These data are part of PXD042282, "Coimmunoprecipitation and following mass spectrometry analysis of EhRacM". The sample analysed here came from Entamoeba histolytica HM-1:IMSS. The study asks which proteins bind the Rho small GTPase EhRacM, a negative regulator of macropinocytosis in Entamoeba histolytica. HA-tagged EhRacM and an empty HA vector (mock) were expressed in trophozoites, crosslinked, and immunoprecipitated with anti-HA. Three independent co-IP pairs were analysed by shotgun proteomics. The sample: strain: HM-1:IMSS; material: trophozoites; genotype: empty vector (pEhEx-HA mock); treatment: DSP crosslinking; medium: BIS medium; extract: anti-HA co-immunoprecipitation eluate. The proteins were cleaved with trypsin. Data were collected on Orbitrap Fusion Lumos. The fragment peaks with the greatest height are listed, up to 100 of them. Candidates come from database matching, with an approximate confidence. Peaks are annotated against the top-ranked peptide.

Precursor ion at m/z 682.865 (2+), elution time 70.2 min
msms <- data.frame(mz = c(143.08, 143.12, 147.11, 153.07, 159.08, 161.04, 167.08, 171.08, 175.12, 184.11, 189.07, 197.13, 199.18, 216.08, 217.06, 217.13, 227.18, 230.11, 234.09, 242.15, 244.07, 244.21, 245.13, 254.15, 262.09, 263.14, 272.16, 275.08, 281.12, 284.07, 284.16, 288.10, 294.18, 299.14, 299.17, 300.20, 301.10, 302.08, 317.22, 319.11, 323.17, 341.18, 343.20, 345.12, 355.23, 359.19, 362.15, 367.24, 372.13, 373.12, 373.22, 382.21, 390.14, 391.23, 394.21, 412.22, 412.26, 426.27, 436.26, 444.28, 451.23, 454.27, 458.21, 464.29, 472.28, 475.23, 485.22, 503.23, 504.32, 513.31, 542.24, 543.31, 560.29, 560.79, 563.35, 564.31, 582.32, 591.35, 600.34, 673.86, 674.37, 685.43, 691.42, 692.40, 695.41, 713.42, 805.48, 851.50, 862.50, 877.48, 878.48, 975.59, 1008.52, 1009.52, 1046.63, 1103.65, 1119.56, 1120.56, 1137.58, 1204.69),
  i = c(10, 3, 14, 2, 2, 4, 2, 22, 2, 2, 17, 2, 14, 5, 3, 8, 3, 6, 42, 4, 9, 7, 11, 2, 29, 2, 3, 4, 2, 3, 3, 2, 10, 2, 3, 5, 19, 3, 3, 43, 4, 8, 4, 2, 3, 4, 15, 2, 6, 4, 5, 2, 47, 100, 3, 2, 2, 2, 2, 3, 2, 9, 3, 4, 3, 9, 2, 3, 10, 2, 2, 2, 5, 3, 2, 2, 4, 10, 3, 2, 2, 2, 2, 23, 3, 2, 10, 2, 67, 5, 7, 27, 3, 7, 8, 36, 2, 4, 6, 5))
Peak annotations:
ion	m/z
y1	147.11
y2	294.18
y3	391.23
y4	504.32
y5	591.35
y6	692.40
y7	805.48
y8	862.50
y9	975.59
y10	1046.63
y11	1103.65
y12	1204.69
b2	262.09
b3	319.11
b4	390.14
b5	503.23
y3-H2O	373.22
b2-H2O	244.07
b3-H2O	301.10
b4-H2O	372.13
b5-H2O	485.22
b6-H2O	542.24
a2	234.09
a4	362.15
a5	475.23
precursor-H2O^2	673.86
int TG	159.08
int PF-CO	217.13
int TGA	230.11
int GAI	242.15
int PF	245.13
int GIT-H2O	254.15
int GIT	272.16
int GAIG	299.17
int TGAI	343.20
int GITS	359.19
Best candidate: C[Carbamidomethyl]TGAIGITSLPFK
Chance of being right: 0.99
Modified residues: carbamidomethylation on C1; Formula: C61H101N15O18S; Theoretical neutral mass: 1363.7170 Da; Share of listed intensity explained: 70%; From protein: Uncharacterized protein (EHI_164800, C4M1X3); Location: 304-316; Observed mass: 1363.715 Da; Residues the ladder does not order: none
Further peaks fit a co-eluting peptide: LIQMGEQVFGIK (2+), giving b2 227.18, y3 317.22, b3 355.23, y4 464.29, y5 563.35, y6 691.42, y8 877.48, y9 1008.52